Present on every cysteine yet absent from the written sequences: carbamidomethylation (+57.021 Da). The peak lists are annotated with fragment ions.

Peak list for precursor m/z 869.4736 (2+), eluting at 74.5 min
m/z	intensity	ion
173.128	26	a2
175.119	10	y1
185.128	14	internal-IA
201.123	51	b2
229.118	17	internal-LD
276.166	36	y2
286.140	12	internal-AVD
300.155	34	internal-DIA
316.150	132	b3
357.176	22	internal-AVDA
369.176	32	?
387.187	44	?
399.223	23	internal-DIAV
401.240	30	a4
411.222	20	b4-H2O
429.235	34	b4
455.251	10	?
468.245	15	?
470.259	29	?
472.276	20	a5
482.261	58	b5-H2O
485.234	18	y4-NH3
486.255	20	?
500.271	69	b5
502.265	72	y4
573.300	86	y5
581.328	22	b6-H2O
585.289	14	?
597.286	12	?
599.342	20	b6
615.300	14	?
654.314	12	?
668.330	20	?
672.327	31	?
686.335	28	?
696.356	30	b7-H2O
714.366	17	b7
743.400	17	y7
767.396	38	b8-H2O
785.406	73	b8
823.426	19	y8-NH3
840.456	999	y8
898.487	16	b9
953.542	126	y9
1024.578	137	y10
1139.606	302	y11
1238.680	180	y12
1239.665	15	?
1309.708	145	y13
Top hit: SLDIAVDAIPAVAPETR
Assignment confidence: 0.99
Elemental formula: C76H128N20O26; Calculated mass: 1736.9309 Da; Matched intensity: 91%; Bonds covered: 13 of 16; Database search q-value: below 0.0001; Protein: SCD domain-containing protein (SMACR_03947, A0A8S8ZYE5); Position in protein: 584-600; Organism: Sordaria macrospora; Measured neutral mass: 1736.933 Da; Order not shown by the fragments: S1-L2, A11-V12, P14-E15

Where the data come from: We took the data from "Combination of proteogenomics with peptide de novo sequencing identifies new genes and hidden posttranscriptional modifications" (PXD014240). Sampled organism(s): Sordaria macrospora. Experimental condition: strain: R19027 (wild type); genotype: wild type; genome: PRJNA391581; material: mycelium; time: 7 days; medium: BMM liquid medium; method: trypsin digestion, pH 8. enzyme=trypsin.